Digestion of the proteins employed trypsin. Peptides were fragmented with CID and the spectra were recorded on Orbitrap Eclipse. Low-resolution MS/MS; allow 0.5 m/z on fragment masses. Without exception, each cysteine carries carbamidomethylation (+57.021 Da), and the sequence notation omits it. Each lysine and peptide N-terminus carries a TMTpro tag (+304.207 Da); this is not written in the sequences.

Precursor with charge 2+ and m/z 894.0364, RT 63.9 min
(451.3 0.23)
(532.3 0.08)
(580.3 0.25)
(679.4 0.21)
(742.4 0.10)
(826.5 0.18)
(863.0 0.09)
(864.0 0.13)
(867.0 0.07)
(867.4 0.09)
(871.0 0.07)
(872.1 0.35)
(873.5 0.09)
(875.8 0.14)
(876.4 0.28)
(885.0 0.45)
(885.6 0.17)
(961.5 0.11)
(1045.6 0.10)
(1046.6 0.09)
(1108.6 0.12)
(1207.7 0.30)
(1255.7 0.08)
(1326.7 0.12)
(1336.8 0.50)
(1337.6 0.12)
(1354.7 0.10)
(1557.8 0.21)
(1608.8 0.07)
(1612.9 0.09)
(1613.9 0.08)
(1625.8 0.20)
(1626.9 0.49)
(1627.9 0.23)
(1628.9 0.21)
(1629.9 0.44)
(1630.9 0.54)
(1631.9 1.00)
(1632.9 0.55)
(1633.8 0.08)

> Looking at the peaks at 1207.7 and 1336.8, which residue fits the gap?
A difference of 129.1 is observed; it matches glutamate (E), residue mass 129.0.

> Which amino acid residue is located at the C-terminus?
Lysine [K].

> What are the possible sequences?
RGTGATLFVEK
Estimated probability: 0.99

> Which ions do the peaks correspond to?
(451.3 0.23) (y1)
(532.3 0.08) (?)
(580.3 0.25) (y2)
(679.4 0.21) (y3)
(742.4 0.10) (?)
(826.5 0.18) (y4)
(863.0 0.09) (?)
(864.0 0.13) (?)
(867.0 0.07) (?)
(867.4 0.09) (?)
(871.0 0.07) (?)
(872.1 0.35) (?)
(873.5 0.09) (?)
(875.8 0.14) (?)
(876.4 0.28) (?)
(885.0 0.45) (p-18^2)
(885.6 0.17) (?)
(961.5 0.11) (b7)
(1045.6 0.10) (?)
(1046.6 0.09) (?)
(1108.6 0.12) (b8)
(1207.7 0.30) (b9)
(1255.7 0.08) (?)
(1326.7 0.12) (y10)
(1336.8 0.50) (b10)
(1337.6 0.12) (b10+i)
(1354.7 0.10) (?)
(1557.8 0.21) (?)
(1608.8 0.07) (?)
(1612.9 0.09) (?)
(1613.9 0.08) (?)
(1625.8 0.20) (?)
(1626.9 0.49) (?)
(1627.9 0.23) (?)
(1628.9 0.21) (?)
(1629.9 0.44) (?)
(1630.9 0.54) (?)
(1631.9 1.00) (?)
(1632.9 0.55) (?)
(1633.8 0.08) (?)

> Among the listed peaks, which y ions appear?
y1, y2, y3, y4 and y10.